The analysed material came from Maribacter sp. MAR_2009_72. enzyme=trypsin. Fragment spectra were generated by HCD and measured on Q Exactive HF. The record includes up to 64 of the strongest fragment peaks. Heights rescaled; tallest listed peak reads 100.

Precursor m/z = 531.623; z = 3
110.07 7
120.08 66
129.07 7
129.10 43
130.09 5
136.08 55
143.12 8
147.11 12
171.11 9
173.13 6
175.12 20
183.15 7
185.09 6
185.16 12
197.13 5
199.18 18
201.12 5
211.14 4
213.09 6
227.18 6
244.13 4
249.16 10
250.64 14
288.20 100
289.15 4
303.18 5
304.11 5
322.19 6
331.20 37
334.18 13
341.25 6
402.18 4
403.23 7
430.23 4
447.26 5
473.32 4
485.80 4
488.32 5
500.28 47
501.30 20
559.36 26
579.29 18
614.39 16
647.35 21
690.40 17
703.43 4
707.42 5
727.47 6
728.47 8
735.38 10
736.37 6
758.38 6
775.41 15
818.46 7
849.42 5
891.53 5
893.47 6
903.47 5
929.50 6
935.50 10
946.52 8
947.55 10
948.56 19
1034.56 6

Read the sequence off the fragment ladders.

The precursor at m/z 531.623 with charge 3+ has a neutral mass of 1591.847 Da.

y series (read from the C-terminus; start 19.018, water plus a proton):
y1 175.12: +156.10 = R
y2 288.20: +113.08 = L/I
y3 403.23: +115.03 = D
y4 500.28: +97.05 = P
y5 647.35: +147.07 = F
y6 775.41: +128.06 = Q
y7 903.47: +128.06 = Q
From the last y ion to the intact peptide (MH+): 689.38 = an open gap

Beginning at a proton (1.007), read the b ions from the N-terminus:
b? 341.25: +340.24 = an open gap
b? 488.32: +147.07 = F
b? 559.36: +71.04 = A
b? 690.40: +131.04 = M
b? 818.46: +128.06 = Q
b? 946.52: +128.06 = Q

Putting the steps together: (340.24 Da)FAMQQFPDLR. This is not a full sequence. Any L could be I.

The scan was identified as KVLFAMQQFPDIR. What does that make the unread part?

Gap 340.24 -> KVL (340.247)
The peptide's calculated mass is 1591.854 Da.

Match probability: 99%
Peak annotations:
| m/z | ion |
|---|---|
| 120.08 | immonium F |
| 175.12 | y1 |
| 185.09 | int(PD-CO) |
| 211.14 | b2-NH3 |
| 213.09 | int(PD) |
| 250.64 | y4^2+ |
| 288.20 | y2 |
| 341.25 | b3 |
| 403.23 | y3 |
| 488.32 | b4 |
| 500.28 | y4 |
| 559.36 | b5 |
| 647.35 | y5 |
| 690.40 | b6 |
| 758.38 | y6-NH3 |
| 775.41 | y6 |
| 818.46 | b7 |
| 903.47 | y7 |
| 929.50 | b8-NH3 |
| 946.52 | b8 |
Probably co-isolated: IGYLLGLPSK, 2+, precursor 530.83. Ions: y1 147.11, b2 171.11, y3 331.20, b3 334.18, b4 447.26, y6 614.39, y7 727.47